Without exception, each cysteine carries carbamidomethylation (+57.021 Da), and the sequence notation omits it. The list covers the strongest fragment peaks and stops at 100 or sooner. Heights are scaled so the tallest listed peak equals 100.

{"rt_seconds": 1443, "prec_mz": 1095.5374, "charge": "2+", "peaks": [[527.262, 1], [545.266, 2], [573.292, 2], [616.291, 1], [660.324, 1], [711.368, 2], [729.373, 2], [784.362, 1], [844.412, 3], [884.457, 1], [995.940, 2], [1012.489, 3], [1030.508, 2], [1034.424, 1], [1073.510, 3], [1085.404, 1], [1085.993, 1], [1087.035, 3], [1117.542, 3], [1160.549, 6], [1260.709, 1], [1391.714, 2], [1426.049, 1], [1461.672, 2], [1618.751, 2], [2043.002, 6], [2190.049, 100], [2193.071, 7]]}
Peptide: ATSADVALDSVSPTGSASPAKEE
How sure: high
Not ruled out: n/a
Chemical formula: C90H148N24O39
Mass error: +12.2 ppm
Explained intensity: 84%
Neutral mass: 2189.060 Da
Residues the ladder does not order: A1-V6, S10-V11, P13-A17, P19-E22
Peak annotations:
- b6, 545.266
- y5, 573.292
- b7, 616.291
- y6, 660.324
- b8-H2O, 711.368
- b8, 729.373
- b9, 844.412
- b11-H2O, 1012.489
- b11, 1030.508
- y11, 1073.510
- b12, 1117.542
- y12, 1160.549
- y15, 1461.672
- b22, 2043.002
- precursor, 2190.049

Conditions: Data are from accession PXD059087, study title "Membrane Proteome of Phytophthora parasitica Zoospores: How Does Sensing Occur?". This one is from Phytophthora nicotianae. The sample: material: zoospore flagella membrane fraction; time: zoospore stage; medium: V8 liquid medium, then 2% water agar for 7 days, zoospores released in water; extract: membrane-enriched (Mem-PER), SDS-PAGE gel band in-gel tryptic digest. Enzyme used for proteolysis: trypsin. Instrument | timsTOF Pro.